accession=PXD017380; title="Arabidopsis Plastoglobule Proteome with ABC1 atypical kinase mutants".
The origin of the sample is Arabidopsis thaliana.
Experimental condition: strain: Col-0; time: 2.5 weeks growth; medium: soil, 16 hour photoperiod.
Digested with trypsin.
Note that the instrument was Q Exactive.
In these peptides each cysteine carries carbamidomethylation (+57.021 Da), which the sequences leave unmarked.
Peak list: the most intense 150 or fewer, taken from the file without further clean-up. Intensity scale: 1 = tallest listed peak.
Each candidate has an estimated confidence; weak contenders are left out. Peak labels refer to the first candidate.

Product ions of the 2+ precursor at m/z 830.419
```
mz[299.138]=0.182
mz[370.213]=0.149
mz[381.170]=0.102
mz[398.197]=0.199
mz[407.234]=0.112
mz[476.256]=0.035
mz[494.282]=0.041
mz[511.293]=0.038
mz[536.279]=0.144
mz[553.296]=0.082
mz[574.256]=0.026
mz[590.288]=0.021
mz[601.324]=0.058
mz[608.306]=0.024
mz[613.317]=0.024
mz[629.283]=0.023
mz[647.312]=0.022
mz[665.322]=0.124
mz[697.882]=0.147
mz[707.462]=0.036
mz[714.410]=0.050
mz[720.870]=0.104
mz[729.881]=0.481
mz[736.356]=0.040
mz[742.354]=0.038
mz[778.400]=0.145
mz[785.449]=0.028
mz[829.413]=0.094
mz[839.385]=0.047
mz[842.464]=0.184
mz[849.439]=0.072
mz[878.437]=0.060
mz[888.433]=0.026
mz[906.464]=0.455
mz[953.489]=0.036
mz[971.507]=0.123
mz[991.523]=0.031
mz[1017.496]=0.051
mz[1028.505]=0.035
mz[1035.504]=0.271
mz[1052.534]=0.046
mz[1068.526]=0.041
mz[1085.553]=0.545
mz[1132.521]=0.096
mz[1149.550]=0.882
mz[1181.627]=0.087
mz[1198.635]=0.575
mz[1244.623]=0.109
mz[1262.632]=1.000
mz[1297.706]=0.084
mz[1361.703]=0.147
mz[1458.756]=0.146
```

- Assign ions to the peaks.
  b3+ (299.138), b4-NH3+ (381.170), b4+ (398.197), y3+ (407.234), b5+ (511.293), y4+ (536.279), internal PVLNE (553.296), y5-CH4SO+ (601.324), b6-NH3+ (608.306), y5-H2O+ (647.312), y5+ (665.322), y13-CH4SO++ (697.882), y6-CH4SO+ (714.410), y13-H2O++ (720.870), y13++ (729.881), b7-H2O+ (736.356), y6+ (778.400), y7-CH4SO+ (785.449), y8-CH4SO+ (842.464), y7+ (849.439), y8+ (906.464), y9-CH4SO+ (971.507), y9-H2O+ (1017.496), y9+ (1035.504), y10-CH4SO+ (1085.553), y10-NH3+ (1132.521), y10+ (1149.550), y11-CH4SO+ (1198.635), y11-H2O+ (1244.623), y11+ (1262.632), y12-CH4SO+ (1297.706), y12+ (1361.703), y13+ (1458.756)

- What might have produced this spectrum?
  SNPVLNEGALEELM[+15.9949]K
Estimated confidence: 0.99
Lower-ranked matches: n/a

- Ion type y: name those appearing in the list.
  y3, y4, y5, y6, y7, y8, y9, y10, y11, y12 and y13.

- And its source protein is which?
  Ferredoxin-dependent glutamate synthase 1, chloroplastic/mitochondrial (GLU1, Q9ZNZ7), residues 651 to 665; the same sequence is also encoded elsewhere (other genes: 3).